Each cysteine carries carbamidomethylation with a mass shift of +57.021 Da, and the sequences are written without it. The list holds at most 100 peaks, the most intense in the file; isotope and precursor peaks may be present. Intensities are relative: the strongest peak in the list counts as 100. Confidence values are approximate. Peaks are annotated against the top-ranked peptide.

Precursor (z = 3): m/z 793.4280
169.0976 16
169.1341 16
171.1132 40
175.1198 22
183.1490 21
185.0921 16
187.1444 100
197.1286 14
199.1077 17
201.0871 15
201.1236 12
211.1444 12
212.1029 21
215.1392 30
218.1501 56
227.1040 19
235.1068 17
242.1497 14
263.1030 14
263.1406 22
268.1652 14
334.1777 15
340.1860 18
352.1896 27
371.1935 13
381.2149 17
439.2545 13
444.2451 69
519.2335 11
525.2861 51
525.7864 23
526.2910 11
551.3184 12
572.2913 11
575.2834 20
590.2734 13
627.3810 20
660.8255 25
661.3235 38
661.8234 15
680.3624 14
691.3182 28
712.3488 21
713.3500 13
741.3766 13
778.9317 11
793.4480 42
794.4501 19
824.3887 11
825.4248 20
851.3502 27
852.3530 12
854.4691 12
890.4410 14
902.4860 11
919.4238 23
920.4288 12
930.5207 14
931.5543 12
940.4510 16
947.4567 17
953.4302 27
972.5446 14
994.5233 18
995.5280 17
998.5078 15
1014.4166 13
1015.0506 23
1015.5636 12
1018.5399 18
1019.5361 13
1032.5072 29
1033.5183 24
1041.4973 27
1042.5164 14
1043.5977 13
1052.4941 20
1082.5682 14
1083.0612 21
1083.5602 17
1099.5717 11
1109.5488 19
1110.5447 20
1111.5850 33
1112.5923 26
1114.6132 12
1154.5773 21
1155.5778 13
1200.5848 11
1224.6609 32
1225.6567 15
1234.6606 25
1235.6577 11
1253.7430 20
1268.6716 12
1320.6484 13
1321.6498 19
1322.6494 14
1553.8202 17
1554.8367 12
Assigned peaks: a2 at 187.14, b2-18 at 197.13, y2-17 at 201.12, b2 at 215.14, y2 at 218.15, PDLI internal at 439.25, b4 at 444.25, QTWR internal at 572.29, y5 at 575.28, y6 at 712.35, y6 M+1 at 713.35, y7 at 825.42, b15^2 at 902.49, y8 at 940.45, b8 at 998.51, y17^2 at 1018.54, y9 at 1041.50, y18^2 at 1082.57, y18^2 M+1 at 1083.06, y18^2 M+2 at 1083.56, b9 at 1111.59, b9 M+1 at 1112.59, y10 at 1154.58, y10 M+1 at 1155.58, b10 at 1224.66, b10 M+1 at 1225.66, b13 at 1553.82, b13 M+1 at 1554.84
Interpretation: TLQTWRPDLILTDIHMPEAK
P(correct): 0.90
PTMs: none; Matched intensity: 35%; Cleavages seen: 12 of 19; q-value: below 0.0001; Order taken from the database: T1-L2, W5-D8, M16-E18, A19-K20

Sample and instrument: The sample material stems from Myxococcus xanthus DK 1622. The sample: strain: DK1622 derivative. Digestion: trypsin. The instrument in this experiment was Q Exactive.